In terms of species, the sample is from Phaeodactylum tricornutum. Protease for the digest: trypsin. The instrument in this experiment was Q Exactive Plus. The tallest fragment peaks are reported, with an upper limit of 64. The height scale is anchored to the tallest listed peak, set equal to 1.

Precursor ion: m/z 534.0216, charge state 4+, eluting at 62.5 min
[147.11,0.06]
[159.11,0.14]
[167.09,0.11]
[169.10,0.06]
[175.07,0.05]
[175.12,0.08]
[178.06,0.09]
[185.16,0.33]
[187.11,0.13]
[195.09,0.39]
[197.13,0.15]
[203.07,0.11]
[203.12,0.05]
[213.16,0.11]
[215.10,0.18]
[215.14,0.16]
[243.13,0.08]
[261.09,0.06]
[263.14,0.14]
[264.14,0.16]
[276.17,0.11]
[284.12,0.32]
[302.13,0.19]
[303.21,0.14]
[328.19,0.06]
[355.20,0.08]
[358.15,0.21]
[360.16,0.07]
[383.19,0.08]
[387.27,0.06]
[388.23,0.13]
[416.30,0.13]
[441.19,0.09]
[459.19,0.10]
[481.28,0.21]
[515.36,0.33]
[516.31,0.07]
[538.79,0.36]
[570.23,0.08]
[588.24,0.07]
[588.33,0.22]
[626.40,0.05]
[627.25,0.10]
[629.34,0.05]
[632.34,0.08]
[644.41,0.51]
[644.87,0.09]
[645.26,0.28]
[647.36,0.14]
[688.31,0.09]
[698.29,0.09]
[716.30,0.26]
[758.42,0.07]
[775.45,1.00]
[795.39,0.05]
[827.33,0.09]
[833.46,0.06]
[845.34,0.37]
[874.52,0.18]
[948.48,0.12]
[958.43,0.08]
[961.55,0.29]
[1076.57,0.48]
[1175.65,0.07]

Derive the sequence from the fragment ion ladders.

The 4+ precursor ion, m/z 534.0216, has neutral mass 2132.057 Da.

y ladder from the C-terminus, baseline water + proton = 19.018:
y1 147.11: +128.09 = K
y2 303.21: +156.10 = R
y3 416.30: +113.09 = L/I
y4 515.36: +99.06 = V
y5 644.41: +129.05 = E
y6 775.45: +131.04 = M
y7 874.52: +99.07 = V
y8 961.55: +87.03 = S
y9 1076.57: +115.02 = D
y10 1175.65: +99.08 = V
Going from the last y ion to the whole peptide (MH+): 957.41 = a gap, not read here

b series from the N-terminal end, starting value H+ (1.007):
b2 195.09: +194.08 = possibly G + H
b3 358.15: +163.06 = Y
b4 459.19: +101.04 = T
b5 588.24: +129.05 = E
b6 645.26: +57.02 = G
b7 716.30: +71.04 = A
b8 845.34: +129.04 = E
b9 958.43: +113.09 = L/I

Reading, N- to C-terminus: [gap 194.08]YTEGAELVDSVMEVLRK (unresolved stretches are given as masses). I and L are not distinguished.

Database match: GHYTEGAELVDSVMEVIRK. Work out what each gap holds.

194.08 = GH (calculated 194.080)
Total: 2132.057 Da calculated, 2132.057 Da from the precursor.

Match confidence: 0.99
Annotated peaks: 147.11: y1, 159.11: int(SV-CO), 167.09: a2, 169.10: int(SV-H2O), 175.07: int(DS-CO), 185.16: int(LV-CO), 187.11: int(SV), 195.09: b2, 203.07: int(DS), 213.16: int(LV), 215.10: int(VD), 215.14: int(EL-CO), 243.13: int(EL), 261.09: int(ME), 284.12: int(VDS-H2O), 302.13: int(VDS), 303.21: y2, 328.19: int(LVD), 358.15: b3, 360.16: int(VME), 388.23: y6²⁺, 416.30: y3, 441.19: b4-H2O, 459.19: b4, 481.28: y8²⁺, 515.36: y4, 538.79: y9²⁺, 570.23: b5-H2O, 588.24: b5, 588.33: y10²⁺, 626.40: y5-H2O, 627.25: b6-H2O, 644.41: y5, 644.87: y11²⁺, 645.26: b6, 688.31: a7, 698.29: b7-H2O, 716.30: b7, 758.42: y6-NH3, 775.45: y6, 827.33: b8-H2O, 845.34: b8, 874.52: y7, 958.43: b9, 961.55: y8, 1076.57: y9, 1175.65: y10